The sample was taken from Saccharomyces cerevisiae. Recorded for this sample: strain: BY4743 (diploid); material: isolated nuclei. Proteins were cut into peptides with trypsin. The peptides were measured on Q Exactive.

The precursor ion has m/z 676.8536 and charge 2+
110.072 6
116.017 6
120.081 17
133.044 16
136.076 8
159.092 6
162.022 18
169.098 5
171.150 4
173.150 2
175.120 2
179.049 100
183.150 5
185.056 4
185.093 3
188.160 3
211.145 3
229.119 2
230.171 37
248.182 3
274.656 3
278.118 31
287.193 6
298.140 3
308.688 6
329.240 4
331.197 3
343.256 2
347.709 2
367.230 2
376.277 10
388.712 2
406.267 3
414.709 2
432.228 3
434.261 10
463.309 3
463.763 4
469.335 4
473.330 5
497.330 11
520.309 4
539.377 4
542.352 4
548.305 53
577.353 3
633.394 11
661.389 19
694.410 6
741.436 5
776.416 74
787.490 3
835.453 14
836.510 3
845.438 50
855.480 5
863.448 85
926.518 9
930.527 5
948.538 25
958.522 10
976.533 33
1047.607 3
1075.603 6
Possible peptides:
- (tmt)-GFNIDSLVVC(cam)	99%
Chemical formula: C57[13C]4H98N13[15N]O18S; Monoisotopic mass: 1351.7009 Da; Mass error: -6.1 ppm; Bond coverage: 9 of 9; Protein: Acetolactate synthase small subunit, mitochondrial (ILV6, P25605); Measured neutral mass: 1351.693 Da; Termini: one end was not made by the enzyme
What each peak is:
y(1): 179.049
y(2): 278.118
b(1): 287.193
b(2): 434.261
b(3): 548.305
b(4): 661.389
b(5): 776.416
b(6): 863.448
b(7): 976.533
b(8): 1075.603
b(6)-18: 845.438
b(7)-18: 958.522
a(2): 406.267
a(3): 520.309
a(4): 633.394
a(6): 835.453
a(7): 948.538
a(8): 1047.607
int. ID: 229.119
immonium F: 120.081
immonium C(cam): 133.044
cleaved tag: 230.171